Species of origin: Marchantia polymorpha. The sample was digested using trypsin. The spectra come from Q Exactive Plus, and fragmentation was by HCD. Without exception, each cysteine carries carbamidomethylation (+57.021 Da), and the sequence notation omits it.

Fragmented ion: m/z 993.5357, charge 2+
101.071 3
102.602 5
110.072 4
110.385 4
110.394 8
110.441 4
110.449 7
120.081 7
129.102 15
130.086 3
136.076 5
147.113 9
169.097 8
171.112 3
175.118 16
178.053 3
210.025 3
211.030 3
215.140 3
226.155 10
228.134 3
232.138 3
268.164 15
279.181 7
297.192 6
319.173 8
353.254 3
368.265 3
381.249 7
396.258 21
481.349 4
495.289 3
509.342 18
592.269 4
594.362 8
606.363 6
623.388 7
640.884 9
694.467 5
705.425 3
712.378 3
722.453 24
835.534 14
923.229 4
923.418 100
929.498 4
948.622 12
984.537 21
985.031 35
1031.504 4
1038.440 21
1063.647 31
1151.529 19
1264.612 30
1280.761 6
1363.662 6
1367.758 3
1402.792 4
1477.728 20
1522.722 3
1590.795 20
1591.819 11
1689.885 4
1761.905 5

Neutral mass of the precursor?
Mass (neutral) 1985.057 Da, computed as (m/z − 1.00728) × 2.

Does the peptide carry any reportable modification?
No, none to report.

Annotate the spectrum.
136.076 -> Y immonium, 169.097 -> PA internal, 171.112 -> AV internal, 175.118 -> y1, 226.155 -> b2, 228.134 -> IN internal, 232.138 -> y2, 268.164 -> PAV internal, 279.181 -> b3-H2O, 297.192 -> b3, 319.173 -> y3, 368.265 -> a4, 381.249 -> PAVI internal, 396.258 -> b4, 481.349 -> a5, 495.289 -> PAVIN internal, 509.342 -> b5, 592.269 -> y6, 594.362 -> PAVINV internal, 606.363 -> b6-NH3, 623.388 -> b6, 705.425 -> b7-NH3, 722.453 -> b7, 835.534 -> b8, 923.418 -> y9, 929.498 -> y18^2, 948.622 -> b9, 984.537 -> precursor-H2O^2, 985.031 -> precursor-NH3^2, 1038.440 -> y10, 1063.647 -> b10, 1151.529 -> y11, 1264.612 -> y12, 1363.662 -> y13, 1477.728 -> y14, 1590.795 -> y15, 1689.885 -> y16

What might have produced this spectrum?
KPAVINVIIDPYAGSESGR, 99%

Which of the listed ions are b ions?
b2, b3, b4, b5, b6, b7, b8, b9 and b10.